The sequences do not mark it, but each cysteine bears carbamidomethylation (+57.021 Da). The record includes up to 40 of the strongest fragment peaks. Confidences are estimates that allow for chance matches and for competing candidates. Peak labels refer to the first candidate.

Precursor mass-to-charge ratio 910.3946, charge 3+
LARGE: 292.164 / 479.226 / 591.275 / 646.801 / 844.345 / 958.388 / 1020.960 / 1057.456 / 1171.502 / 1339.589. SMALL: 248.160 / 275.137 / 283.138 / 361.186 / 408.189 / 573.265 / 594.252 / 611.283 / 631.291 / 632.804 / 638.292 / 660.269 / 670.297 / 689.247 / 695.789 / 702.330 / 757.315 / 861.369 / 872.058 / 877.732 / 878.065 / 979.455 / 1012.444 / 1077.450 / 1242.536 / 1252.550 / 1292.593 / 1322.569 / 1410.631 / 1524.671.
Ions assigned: 248.160 -> y2 +TK | 408.189 -> y3 +C | 479.226 -> y4 +A | 594.252 -> y5 +D | 757.315 -> y6 +Y | 844.345 -> y7 +S | 958.388 -> y8 +N | 1057.456 -> y9 +V | 1171.502 -> y10 +N | 1242.536 -> y11 +A | 1339.589 -> y12 +P | 670.297 -> y12²⁺ | 1410.631 -> y13 +A | 1524.671 -> y14 +N | 1020.960 -> y19²⁺ | 292.164 -> b2 +KY | 689.247 -> b5 +S[Phospho]TE | 660.269 -> b11²⁺ | 695.789 -> b12²⁺ +A | 1322.569 -> y12-NH3 | 1012.444 -> y19-NH3²⁺ | 275.137 -> b2-NH3 | 361.186 -> b3-H3PO4 | 591.275 -> b5-H3PO4 | 979.455 -> b9-H3PO4 | 611.283 -> b11-H3PO4²⁺ | 1292.593 -> b12-H3PO4 | 646.801 -> b12-H3PO4²⁺ | 877.732 -> p-H3PO4³⁺ | 283.138 -> internal NAP | 631.291 -> internal PGPHQN | 878.065 -> p-H3PO4³⁺ isotope
Peptide candidates: {"KYS[Phospho]TEPGPHQNAPANVNSYDACTK": "90%", "KYST[Phospho]EPGPHQNAPANVNSYDACTK": "10%"}
Too few site-determining ions to place the modification firmly.
Mods: phosphorylation on S3
Chemical formula: C112H170N33O43PS
Calculated mass: 2728.1589 Da
Bond coverage: 15 of 23
Neutral mass: 2728.162 Da
Residues the ladder does not order: K1-Y2, S3-E5, P6-Q10, T23-K24

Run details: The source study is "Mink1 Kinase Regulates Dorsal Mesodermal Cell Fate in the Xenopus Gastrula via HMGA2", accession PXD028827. Source organism: Xenopus tropicalis. Sample details: material: whole embryo lysate, soluble fraction; genotype: wild type; treatment: uninjected control; time: stage 11.5. MS used: LTQ Orbitrap Elite.